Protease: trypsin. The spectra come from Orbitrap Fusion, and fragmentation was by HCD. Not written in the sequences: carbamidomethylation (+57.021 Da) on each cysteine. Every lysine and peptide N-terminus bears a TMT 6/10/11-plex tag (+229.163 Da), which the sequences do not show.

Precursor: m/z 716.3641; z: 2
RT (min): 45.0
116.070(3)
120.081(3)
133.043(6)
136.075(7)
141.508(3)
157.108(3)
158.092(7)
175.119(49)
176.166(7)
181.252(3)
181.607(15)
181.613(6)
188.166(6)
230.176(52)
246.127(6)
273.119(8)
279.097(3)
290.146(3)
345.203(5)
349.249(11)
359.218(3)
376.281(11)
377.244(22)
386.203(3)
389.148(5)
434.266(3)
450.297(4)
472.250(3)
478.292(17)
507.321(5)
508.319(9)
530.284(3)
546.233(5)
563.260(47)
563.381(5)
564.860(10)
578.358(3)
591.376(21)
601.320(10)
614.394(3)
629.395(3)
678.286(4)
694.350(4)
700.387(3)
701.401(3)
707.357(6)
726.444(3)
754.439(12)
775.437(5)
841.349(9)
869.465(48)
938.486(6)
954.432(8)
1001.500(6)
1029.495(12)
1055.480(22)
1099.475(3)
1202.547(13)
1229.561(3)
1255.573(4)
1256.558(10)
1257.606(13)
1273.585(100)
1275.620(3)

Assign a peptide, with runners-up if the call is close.
FTLYDCLDR
Estimated confidence: high, 99%

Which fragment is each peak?
175.119 y1 | 290.146 y2 | 563.260 y4 | 678.286 y5 | 841.349 y6 | 954.432 y7 | 1055.480 y8 | 377.244 b1 | 478.292 b2 | 591.376 b3 | 754.439 b4 | 869.465 b5 | 1029.495 b6 | 1257.606 b8 | 157.108 y1-H2O | 158.092 y1-NH3 | 273.119 y2-NH3 | 386.203 y3-NH3 | 546.233 y4-NH3 | 349.249 a1 | 450.297 a2 | 563.381 a3 | 726.444 a4 | 1001.500 a6 | 707.357 prec-H2O^2 | 279.097 internal YD | 389.148 internal DCL | 120.081 immonium F | 133.043 immonium C(cam) | 136.075 immonium Y